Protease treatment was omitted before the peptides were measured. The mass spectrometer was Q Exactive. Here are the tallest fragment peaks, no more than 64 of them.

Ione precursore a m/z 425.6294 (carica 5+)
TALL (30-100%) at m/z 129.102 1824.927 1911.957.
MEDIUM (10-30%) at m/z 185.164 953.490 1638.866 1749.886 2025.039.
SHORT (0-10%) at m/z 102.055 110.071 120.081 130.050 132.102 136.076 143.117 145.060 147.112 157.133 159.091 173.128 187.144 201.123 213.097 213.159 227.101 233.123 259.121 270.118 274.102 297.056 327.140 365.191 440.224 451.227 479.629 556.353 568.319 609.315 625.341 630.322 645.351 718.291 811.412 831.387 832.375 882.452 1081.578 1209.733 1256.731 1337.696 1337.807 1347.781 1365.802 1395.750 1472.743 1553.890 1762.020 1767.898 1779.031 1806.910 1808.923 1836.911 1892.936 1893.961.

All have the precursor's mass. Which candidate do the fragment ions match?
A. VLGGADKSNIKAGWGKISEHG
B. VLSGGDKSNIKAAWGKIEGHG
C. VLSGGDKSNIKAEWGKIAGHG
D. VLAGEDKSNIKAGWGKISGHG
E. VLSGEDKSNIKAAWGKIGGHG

Answer: E (VLSGEDKSNIKAAWGKIGGHG). For the b and y ions, the match counts are 4 for A, 8 for B, 7 for C, 5 for D and 18 for E.

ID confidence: 99%
Fragment matches: 102.055 = immonium E; 110.071 = immonium H; 145.060 = int(SG); 159.091 = immonium W; 173.128 = int(LS-CO); 185.164 = a2; 201.123 = int(LS); 213.097 = y2; 213.159 = b2; 270.118 = y3; 274.102 = int(SGE); 327.140 = y4; 365.191 = b7(2+); 440.224 = y5; 568.319 = y6; 625.341 = y7; 811.412 = y8; 882.452 = y9; 953.490 = y10; 1081.578 = y11; 1395.750 = y14; 1638.866 = y16; 1749.886 = y17-H2O; 1767.898 = y17; 1806.910 = y18-H2O; 1824.927 = y18; 1893.961 = y19-H2O; 1911.957 = y19; 2025.039 = y20